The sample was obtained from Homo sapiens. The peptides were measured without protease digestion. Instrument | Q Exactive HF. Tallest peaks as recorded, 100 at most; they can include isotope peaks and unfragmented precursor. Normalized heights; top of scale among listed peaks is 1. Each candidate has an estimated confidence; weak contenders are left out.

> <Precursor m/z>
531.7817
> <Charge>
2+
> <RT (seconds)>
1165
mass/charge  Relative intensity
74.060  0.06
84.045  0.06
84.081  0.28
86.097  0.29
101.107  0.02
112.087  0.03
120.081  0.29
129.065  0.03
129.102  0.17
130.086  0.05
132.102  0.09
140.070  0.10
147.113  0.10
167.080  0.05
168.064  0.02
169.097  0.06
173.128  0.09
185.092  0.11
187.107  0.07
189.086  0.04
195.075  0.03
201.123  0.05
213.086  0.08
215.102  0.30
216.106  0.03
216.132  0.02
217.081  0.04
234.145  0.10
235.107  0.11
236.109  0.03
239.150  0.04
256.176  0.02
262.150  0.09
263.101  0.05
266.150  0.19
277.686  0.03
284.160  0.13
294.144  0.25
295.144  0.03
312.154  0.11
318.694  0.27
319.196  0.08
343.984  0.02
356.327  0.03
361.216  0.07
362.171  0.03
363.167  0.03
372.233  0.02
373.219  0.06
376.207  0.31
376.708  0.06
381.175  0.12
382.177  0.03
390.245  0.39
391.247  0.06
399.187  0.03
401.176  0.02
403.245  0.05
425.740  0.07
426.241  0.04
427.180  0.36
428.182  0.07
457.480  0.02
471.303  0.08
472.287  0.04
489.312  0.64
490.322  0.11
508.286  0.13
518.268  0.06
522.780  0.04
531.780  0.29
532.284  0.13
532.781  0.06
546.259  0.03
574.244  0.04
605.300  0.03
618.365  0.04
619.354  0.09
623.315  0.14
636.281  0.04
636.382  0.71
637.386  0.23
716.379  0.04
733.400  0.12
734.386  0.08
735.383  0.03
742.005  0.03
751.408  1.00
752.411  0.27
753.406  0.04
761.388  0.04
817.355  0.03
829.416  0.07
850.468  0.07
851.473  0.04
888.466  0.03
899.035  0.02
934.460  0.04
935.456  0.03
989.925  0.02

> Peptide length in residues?
Residues: 9.

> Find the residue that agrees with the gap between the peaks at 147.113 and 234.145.
Gap 87.032: serine (S), residue mass 87.032.

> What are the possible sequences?
[-17.0265]-QTVDFVRSK
Reliability: confident, 99%
Next best: -

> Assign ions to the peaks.
751.408 = y6; 636.382 = y5; 489.312 = y4; 390.245 = y3; 427.180 = b4; 376.207 = y6++; 215.102 = int(VD); 531.780 = precursor++; 120.081 = F immonium; 84.081 = K-NH3 immonium; 318.694 = y5++; 752.411 = y6 iso1; 294.144 = b3-H2O; 637.386 = y5 iso1; 129.102 = y1-H2O; 284.160 = a3; 532.284 = precursor++ iso1; 733.400 = y6-H2O; 235.107 = int(DF-CO); 312.154 = b3; 185.092 = a2; 234.145 = y2; 147.113 = y1; 173.128 = int(TV-CO); 619.354 = y5-NH3; 213.086 = b2; 319.196 = y5++ iso1; 734.386 = y6-NH3; 471.303 = y4-H2O; 850.468 = y7; 187.107 = int(VD-CO); 425.740 = y7++; 428.182 = b4 iso1; 829.416 = b7; 376.708 = y6++ iso1; 518.268 = int(DFVR); 373.219 = y3-NH3; 391.247 = y3 iso1; 74.060 = T immonium; 532.781 = precursor++ iso2; 84.045 = a1; 201.123 = int(TV); 403.245 = int(FVR); 263.101 = int(DF); 130.086 = y1-NH3; 472.287 = y4-NH3; 426.241 = y7++ iso1; 618.365 = y5-H2O; 851.473 = y7 iso1; 522.780 = precursor-H2O++; 574.244 = b5; 362.171 = int(VDF); 399.187 = a4; 735.383 = y6-NH3 iso1; 295.144 = b3-H2O iso1; 236.109 = int(DF-CO) iso1; 112.087 = R-NH3 immonium; 216.106 = int(VD) iso1; 195.075 = b2-H2O; 372.233 = y3-H2O; 256.176 = int(VR); 101.107 = K immonium; 216.132 = y2-H2O

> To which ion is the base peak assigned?
The identity of the m/z 751.408 peak is y6: the last 6 residues (DFVRSK), charge 1+.

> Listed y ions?
y1, y2, y3, y4, y5, y6 and y7.

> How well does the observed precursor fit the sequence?
-1.6 ppm, based on a calculated m/z of 531.7826.

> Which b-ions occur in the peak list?
b2, b3, b4, b5 and b7.